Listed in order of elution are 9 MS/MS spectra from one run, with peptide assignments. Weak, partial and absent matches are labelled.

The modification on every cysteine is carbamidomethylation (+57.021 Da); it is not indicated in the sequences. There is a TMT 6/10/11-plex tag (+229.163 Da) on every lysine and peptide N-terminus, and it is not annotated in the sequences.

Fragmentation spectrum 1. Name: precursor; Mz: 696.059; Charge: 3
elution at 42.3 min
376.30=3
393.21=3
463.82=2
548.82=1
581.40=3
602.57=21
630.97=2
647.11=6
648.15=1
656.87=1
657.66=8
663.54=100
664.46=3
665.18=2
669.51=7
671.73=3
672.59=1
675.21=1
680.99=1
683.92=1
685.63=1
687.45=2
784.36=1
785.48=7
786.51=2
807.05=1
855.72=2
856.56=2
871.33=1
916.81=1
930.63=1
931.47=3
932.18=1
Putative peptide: DKT[Phospho]PEEKDK
Probability: 85%
Other possibilities: something else [15%]
Annotated peaks:
y1	376.30
b3-H3PO4++	393.21
y8+++	581.40
y6++	602.57
parent-H3PO4+++	663.54
b3-H3PO4	785.48
b3-H3PO4 iso1	786.51

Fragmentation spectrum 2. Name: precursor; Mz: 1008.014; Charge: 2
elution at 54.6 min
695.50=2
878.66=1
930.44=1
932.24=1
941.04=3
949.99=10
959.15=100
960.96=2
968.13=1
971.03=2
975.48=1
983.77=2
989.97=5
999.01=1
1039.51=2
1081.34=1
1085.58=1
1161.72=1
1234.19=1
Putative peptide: ISQHGGS[Phospho]STSLSSTK
Probability: 30%
Other possibilities: ISQHGGSSTS[Phospho]LSSTK [5%]; ISQHGGSSTSLS[Phospho]STK [5%]; ISQHGGSSTSLSS[Phospho]TK [5%]; something else [55%]
The site of the modification is ambiguous.
Annotated peaks (best match):
parent-H3PO4++	959.15
y8	1039.51

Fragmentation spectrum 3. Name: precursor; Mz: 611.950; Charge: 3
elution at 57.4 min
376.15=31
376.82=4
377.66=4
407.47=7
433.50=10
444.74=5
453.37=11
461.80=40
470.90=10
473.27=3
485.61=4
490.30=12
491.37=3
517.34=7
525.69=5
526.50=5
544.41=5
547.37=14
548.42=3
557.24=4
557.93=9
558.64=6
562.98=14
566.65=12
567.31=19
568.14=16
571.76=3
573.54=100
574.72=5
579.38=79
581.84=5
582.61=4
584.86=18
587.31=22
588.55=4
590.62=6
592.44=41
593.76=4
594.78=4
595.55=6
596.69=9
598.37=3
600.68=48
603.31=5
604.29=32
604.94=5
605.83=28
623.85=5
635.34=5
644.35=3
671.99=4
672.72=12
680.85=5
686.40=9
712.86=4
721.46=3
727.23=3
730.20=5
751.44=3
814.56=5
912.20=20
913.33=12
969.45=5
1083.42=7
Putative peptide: SNS[Phospho]WQGNM[Oxidation]GGNK
Probability: 75%
Other possibilities: S[Phospho]NSWQGNM[Oxidation]GGNK [20%]
The site of the modification is ambiguous.
Annotated peaks (best match):
y1	376.15
y6++	433.50
y7++	461.80
y2-NH3	473.27
y2	490.30
y2 iso1	491.37
y8++	525.69
y3	547.37
y3 iso1	548.42
b8-H3PO4++	566.65
parent-H3PO4+++	579.38
y4-NH3	587.31
b3	598.37
y4	604.29
b10-H3PO4++	623.85
b10++	672.72
b11-H3PO4++	680.85
b4-H3PO4	686.40
y5	751.44
b5	912.20
b5 iso1	913.33
b6	969.45
b7	1083.42

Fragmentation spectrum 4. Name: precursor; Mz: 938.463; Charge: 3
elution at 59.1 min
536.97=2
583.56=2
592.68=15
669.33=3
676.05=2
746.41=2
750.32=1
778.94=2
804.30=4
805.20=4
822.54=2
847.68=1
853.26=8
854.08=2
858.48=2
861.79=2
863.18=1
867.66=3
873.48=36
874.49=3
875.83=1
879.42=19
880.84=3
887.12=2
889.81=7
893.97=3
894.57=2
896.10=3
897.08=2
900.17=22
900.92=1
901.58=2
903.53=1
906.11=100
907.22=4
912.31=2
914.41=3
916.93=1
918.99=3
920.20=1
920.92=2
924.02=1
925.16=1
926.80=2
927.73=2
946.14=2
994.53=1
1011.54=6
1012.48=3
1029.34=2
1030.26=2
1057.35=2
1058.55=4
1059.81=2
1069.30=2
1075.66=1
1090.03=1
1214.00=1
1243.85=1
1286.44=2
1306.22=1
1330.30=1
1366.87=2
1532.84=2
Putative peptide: GTPSSS[Phospho]PVSPQES[Phospho]PKHESK
Probability: 35%
Other possibilities: GT[Phospho]PSSSPVSPQES[Phospho]PKHESK [15%]; GTPSSS[Phospho]PVSPQESPKHES[Phospho]K [10%]; GTPS[Phospho]SSPVSPQES[Phospho]PKHESK [10%]; something else [30%]
The site of the modification is ambiguous.
Annotated peaks (best match):
y7++	676.05
y10++	853.26
parent-H3PO4+++	906.11
b9-H3PO4	1011.54
b9-H3PO4 iso1	1012.48
y14-H3PO4++	1029.34

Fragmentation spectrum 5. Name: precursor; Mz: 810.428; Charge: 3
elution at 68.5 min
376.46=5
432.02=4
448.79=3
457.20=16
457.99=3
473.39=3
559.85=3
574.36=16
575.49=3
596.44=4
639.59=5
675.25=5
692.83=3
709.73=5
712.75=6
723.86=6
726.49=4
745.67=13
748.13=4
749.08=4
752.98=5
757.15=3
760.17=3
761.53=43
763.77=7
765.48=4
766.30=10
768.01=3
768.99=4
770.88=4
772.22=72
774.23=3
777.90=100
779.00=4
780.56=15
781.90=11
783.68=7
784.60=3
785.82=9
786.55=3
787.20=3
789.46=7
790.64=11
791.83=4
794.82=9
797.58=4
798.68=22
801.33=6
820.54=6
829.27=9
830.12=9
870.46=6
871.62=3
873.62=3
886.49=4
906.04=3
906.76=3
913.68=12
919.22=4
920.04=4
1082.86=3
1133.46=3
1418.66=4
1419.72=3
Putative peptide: KLGSS[Phospho]PTSSCNPTPTK
Probability: 80%
Other possibilities: KLGS[Phospho]SPTSSCNPTPTK [20%]
The site of the modification is ambiguous.
Annotated peaks (best match):
b5-H3PO4++	457.20
y3	574.36
y3 iso1	575.49
y4	675.25
y11++	709.73
y5 or b10++	772.22
parent-H3PO4+++	777.90
b11-H3PO4++	780.56
b11++ or b12-H3PO4++	829.27
y6	886.49
b5-H3PO4 or y15-NH3++	913.68
y8	1133.46
y11	1418.66
y11 iso1	1419.72

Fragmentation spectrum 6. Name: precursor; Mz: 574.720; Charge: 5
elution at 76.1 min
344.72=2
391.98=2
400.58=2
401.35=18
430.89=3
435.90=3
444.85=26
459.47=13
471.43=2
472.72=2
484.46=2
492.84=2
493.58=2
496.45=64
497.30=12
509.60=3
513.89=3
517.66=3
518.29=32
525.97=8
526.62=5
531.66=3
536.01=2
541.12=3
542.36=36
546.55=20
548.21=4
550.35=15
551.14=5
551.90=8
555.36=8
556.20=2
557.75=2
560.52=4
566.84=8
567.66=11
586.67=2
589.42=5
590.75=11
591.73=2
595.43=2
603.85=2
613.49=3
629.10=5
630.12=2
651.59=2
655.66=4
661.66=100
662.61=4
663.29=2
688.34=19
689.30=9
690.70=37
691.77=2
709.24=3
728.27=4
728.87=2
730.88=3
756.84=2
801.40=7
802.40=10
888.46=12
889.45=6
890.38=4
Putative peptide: TEEVLSPDGS[Phospho]PSKSPSKK
Probability: 50%
Other possibilities: TEEVLSPDGSPSKS[Phospho]PSKK [25%]; TEEVLS[Phospho]PDGSPSKSPSKK [10%]; something else [15%]
The site of the modification is ambiguous.
Annotated peaks (best match):
b5++	401.35
b6++	444.85
y4++	459.47
b3	589.42
y10+++	590.75
y12+++	661.66
b4	688.34
b4 iso1	689.30
y13+++	690.70
b5	801.40
y3-H2O	802.40
b6	888.46
b6 iso1	889.45

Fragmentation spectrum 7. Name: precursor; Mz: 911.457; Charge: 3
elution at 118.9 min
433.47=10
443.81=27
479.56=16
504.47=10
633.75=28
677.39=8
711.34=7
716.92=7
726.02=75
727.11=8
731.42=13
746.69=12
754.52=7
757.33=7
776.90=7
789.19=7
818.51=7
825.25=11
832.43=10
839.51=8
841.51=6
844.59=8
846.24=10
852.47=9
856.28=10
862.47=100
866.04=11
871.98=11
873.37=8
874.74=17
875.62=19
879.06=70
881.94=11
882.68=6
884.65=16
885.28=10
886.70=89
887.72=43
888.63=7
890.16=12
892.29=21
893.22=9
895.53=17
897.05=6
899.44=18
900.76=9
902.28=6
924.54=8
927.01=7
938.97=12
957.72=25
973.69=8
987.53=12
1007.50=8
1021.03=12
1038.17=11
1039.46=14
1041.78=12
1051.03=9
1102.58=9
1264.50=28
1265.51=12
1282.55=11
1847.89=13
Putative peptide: SQGGGDSVS[Phospho]PTPPEGLAPGVEAGK
Probability: 85%
Other possibilities: SQGGGDSVSPT[Phospho]PPEGLAPGVEAGK [5%]
The site of the modification is ambiguous.
Annotated peaks (best match):
y2	433.47
y7++	443.81
y8++	479.56
y3	504.47
y4	633.75
y12++	677.39
y13++	726.02
b6	731.42
b14-H3PO4++	754.52
y14++	776.90
b7	818.51
y15++	825.25
b16-H3PO4++	839.51
parent-H3PO4+++	879.06
y7	886.70
y7 iso1	887.72
b8-H2O or y16-H2O++	899.44
y8	957.72
b20-H2O++	1041.78
b11	1282.55

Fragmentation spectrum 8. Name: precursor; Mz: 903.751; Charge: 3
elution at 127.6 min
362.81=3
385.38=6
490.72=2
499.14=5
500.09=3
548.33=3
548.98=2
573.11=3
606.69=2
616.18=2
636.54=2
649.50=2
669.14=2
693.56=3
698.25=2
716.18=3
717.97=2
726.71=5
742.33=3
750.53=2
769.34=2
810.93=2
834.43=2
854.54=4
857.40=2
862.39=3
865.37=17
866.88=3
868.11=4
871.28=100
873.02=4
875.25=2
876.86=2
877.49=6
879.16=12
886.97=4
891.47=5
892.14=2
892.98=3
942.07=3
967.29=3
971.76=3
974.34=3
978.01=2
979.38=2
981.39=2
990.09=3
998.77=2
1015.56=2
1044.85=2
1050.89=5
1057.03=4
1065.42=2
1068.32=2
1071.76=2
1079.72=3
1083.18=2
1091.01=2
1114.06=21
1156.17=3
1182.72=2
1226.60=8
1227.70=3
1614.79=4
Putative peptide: ATFSSMSGLDSVSDSGEGRGS[Phospho]PLR
Probability: 90%
Other possibilities: ATFSSMSGLDSVSDS[Phospho]GEGRGSPLR [5%]
The site of the modification is ambiguous.
Annotated peaks (best match):
y7-H3PO4++	362.81
y3	385.38
y10++	548.33
y12++	649.50
y14-H3PO4++	693.56
y14++	742.33
b13++	750.53
b6	854.54
parent-H3PO4+++	871.28
y18-H3PO4++	879.16
b20++	1079.72
b21-H3PO4++	1114.06
y23-H3PO4++	1156.17
b10	1226.60
b10 iso1	1227.70
b14	1614.79

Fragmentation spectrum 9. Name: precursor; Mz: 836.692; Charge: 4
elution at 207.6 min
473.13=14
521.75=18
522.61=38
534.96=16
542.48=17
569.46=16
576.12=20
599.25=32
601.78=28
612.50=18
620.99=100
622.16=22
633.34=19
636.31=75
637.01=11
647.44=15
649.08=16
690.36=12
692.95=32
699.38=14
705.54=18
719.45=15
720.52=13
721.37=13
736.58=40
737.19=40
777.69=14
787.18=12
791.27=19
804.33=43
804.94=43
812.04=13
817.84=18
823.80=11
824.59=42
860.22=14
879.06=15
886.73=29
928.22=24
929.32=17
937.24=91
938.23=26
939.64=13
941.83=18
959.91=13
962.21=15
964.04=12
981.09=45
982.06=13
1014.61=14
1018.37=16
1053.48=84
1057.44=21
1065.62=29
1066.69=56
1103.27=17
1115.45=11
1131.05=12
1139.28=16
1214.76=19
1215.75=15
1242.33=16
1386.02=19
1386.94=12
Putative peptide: ETEALLQSIGISPEPPLVPTPMS[Phospho]PSSK
Probability: 75%
Other possibilities: ETEALLQSIGISPEPPLVPT[Phospho]PMSPSSK [5%]; something else [20%]
The site of the modification is ambiguous.
Annotated peaks (best match):
y7++	521.75
y9++	620.99
y4	647.44
b12++	736.58
y13++	823.80
y15++	937.24
b7	1014.61
y18++	1065.62
b9	1214.76
b9 iso1	1215.75

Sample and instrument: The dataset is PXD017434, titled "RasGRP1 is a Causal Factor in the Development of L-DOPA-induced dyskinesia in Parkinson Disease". Biological source: Mus musculus. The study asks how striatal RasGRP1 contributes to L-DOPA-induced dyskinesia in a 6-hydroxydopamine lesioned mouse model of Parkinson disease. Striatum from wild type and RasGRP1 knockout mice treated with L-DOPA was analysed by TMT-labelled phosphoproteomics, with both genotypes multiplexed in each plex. Experimental condition: material: striatum; treatment: L-DOPA; extract: phosphopeptide enrichment (Fe-NTA). Enzymatic digestion was performed using trypsin. For these measurements the instrument was Orbitrap Fusion and fragmentation was done by CID. Fragment m/z values are accurate only to about 0.5.